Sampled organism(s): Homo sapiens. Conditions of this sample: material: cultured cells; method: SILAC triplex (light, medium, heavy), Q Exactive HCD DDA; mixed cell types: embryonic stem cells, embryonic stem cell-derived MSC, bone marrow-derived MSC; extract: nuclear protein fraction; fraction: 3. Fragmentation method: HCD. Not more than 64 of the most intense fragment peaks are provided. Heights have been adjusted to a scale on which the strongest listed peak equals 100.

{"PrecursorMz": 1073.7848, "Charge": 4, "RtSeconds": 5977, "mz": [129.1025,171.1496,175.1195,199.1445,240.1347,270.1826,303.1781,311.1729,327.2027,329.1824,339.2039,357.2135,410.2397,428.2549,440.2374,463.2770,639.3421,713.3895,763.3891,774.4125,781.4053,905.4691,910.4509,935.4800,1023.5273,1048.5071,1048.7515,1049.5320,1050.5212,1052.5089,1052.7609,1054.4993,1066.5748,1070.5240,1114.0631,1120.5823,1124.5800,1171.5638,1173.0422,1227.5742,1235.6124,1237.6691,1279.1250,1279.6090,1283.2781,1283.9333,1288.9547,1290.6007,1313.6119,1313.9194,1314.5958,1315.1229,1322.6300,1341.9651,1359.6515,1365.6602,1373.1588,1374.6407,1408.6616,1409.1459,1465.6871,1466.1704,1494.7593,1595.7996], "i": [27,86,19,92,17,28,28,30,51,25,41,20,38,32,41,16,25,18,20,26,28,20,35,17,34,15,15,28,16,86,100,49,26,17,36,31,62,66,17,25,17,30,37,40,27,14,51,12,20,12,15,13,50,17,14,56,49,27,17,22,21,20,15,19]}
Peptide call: VVASAPTKPQSPAQNATSSQDSSQDTLTEQITLENQVHQR, probability 0.99
Mods: none | Monoisotopic mass: 4291.0953 Da | Precursor mass error: +3.5 ppm | Cleavages seen: 25 of 39 | Protein match: E1A-binding protein p400 (EP400, Q96L91) | Protein positions: 745-784 | Observed mass: 4291.110 Da | Residues whose order the peaks leave open: P6-S11, P12-Q14, S23-D25, T26-L27, E29-Q30, N35-V37
Fragment assignments: a2 (171.1496), y1 (175.1195), b2 (199.1445), b3 (270.1826), y2 (303.1781), internal-PTK (327.2027), internal-VASA (329.1824), b4-H2O (339.2039), b4 (357.2135), b5-H2O (410.2397), b5 (428.2549), y3 (440.2374), internal-PTKPQS (639.3421), b16^2+ (774.4125), y6 (781.4053), y15^2+ (905.4691), y7 (910.4509), y8 (1023.5273), b11 (1066.5748), y18^2+ (1070.5240), y19^2+ (1114.0631), y9 (1124.5800), y20^2+ (1171.5638), y21^2+ (1235.6124), y10 (1237.6691), y22^2+ (1279.1250), y35^3+ (1288.9547), y23-H2O^2+ (1313.6119), y23^2+ (1322.6300), y24^2+ (1373.1588), y25^2+ (1408.6616), y26^2+ (1465.6871), y12 (1494.7593), y13 (1595.7996)